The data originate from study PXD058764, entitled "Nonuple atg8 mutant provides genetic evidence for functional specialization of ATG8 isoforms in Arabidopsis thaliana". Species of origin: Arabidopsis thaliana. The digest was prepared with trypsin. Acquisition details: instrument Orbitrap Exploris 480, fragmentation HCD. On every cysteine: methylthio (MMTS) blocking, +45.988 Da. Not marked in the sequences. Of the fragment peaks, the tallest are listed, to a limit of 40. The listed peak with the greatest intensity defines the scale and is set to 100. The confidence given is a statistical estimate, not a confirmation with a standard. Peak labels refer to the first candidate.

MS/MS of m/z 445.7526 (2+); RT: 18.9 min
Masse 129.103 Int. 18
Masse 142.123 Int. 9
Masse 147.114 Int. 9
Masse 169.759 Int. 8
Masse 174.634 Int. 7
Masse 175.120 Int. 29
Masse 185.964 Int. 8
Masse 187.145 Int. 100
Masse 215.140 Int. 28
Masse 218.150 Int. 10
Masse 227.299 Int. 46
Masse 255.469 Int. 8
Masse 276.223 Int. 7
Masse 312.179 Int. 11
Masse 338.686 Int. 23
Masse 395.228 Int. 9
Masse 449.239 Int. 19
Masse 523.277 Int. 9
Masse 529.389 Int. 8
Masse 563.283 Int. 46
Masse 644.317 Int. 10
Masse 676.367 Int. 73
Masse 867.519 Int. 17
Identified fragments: 175.120 -> y1, 187.145 -> a2, 215.140 -> b2, 312.179 -> y2, 338.686 -> y5++, 395.228 -> y6++, 449.239 -> y3, 563.283 -> y4, 676.367 -> y5
Candidate: TLINHHR (0.99)
Mods: none
Mass error: +2.7 ppm
Matched intensity: 66%
Cleavages seen: 6 of 6
Order taken from the database: none